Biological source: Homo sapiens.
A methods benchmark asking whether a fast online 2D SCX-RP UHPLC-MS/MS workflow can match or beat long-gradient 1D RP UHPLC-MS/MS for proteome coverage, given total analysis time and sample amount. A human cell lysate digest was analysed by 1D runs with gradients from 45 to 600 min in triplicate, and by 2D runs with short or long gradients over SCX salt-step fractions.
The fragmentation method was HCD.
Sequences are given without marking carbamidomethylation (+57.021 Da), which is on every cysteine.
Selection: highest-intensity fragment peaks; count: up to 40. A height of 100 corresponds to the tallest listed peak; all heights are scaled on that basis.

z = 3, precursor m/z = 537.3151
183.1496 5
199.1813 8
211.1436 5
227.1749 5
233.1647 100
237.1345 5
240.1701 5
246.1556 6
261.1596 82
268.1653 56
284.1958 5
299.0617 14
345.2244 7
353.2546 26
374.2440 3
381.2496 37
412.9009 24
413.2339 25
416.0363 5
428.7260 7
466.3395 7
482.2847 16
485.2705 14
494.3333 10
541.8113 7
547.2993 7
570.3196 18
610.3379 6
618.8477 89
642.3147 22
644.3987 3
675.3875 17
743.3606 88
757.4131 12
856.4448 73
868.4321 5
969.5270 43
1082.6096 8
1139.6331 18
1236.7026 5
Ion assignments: 183.1496 -> LP-28 internal, 199.1813 -> LL-28 internal, 211.1436 -> LP internal, 227.1749 -> LL internal, 233.1647 -> a2, 237.1345 -> HV internal, 246.1556 -> y2, 261.1596 -> b2, 268.1653 -> LPG internal, 284.1958 -> GLL internal, 345.2244 -> y3, 374.2440 -> b3, 381.2496 -> LLPG internal, 412.9009 -> y11(3+), 413.2339 -> y11(3+) M+1, 428.7260 -> y7(2+), 482.2847 -> y4, 485.2705 -> y8(2+), 494.3333 -> PGLLI internal, 541.8113 -> y9(2+), 570.3196 -> y10(2+), 610.3379 -> y11-17(2+), 618.8477 -> y11(2+), 642.3147 -> y5, 675.3875 -> y12(2+), 743.3606 -> y6, 856.4448 -> y7, 969.5270 -> y8, 1082.6096 -> y9, 1139.6331 -> y10
Peptide: FLLPGLLITCHVAR
Match confidence: almost certain
PTMs: only the fixed ones | Chemical formula: C75H124N20O17S | Calculated mass: 1608.9174 Da | Precursor mass error: +3.8 ppm | From protein: Lanosterol synthase (LSS, P48449) | Observed mass: 1608.923 Da